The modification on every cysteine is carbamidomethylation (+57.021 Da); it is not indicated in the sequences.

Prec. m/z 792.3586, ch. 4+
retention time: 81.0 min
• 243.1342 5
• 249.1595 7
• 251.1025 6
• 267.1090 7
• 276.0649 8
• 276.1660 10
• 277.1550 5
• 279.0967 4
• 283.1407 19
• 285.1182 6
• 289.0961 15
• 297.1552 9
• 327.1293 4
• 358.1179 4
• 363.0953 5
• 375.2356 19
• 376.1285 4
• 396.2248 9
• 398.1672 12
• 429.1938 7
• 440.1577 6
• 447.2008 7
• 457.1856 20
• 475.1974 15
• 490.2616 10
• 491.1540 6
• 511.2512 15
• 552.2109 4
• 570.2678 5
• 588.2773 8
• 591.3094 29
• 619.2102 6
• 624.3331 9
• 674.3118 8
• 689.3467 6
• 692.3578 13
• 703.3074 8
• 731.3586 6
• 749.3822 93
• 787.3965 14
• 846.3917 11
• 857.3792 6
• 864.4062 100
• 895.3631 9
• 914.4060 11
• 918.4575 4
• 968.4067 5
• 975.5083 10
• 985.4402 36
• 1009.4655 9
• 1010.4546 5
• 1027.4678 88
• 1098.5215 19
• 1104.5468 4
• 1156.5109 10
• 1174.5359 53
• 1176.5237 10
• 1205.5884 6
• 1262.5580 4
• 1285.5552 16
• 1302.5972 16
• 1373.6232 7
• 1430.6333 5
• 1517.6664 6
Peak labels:
mz,ion
249.1595,internal IY-CO
251.1025,internal YD-CO
276.0649,internal CD
276.1660,y2
277.1550,internal IY
279.0967,internal YD
283.1407,internal PNA
289.0961,b3
327.1293,internal DPN
358.1179,b4-H2O
363.0953,internal CDS
375.2356,y3
376.1285,b4
396.2248,internal PNAI
398.1672,internal DPNA
447.2008,a5
457.1856,b5-H2O
475.1974,b5
490.2616,y4
552.2109,internal YLCD
570.2678,b6-H2O
588.2773,b6
591.3094,y5
692.3578,y6
703.3074,b7
749.3822,y7
846.3917,y8-H2O
864.4062,y8
914.4060,b9
968.4067,b10-NH3
985.4402,b10
1009.4655,y9-H2O
1027.4678,y9
1098.5215,b11
1174.5359,y10
1302.5972,y11
1373.6232,y12
Shortlist: {"GACSVIDPNAIYLCDSGAQFYDGTTDVTR": 0.99}
PTMs: only the fixed ones; Formula: C134H204N36O49S2; Theoretical neutral mass: 3165.4019 Da; Share of listed intensity explained: 77%; Measured neutral mass: 3165.405 Da

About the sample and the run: Species: Sordaria macrospora. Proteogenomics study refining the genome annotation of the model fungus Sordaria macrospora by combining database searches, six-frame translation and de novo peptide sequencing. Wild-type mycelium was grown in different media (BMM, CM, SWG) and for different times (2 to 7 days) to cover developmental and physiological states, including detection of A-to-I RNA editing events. Conditions of this sample: strain: R19027 (wild type); genotype: wild type; genome: PRJNA391581; material: mycelium; time: 7 days; medium: BMM liquid medium; method: trypsin digestion, pH 8. Enzyme: trypsin.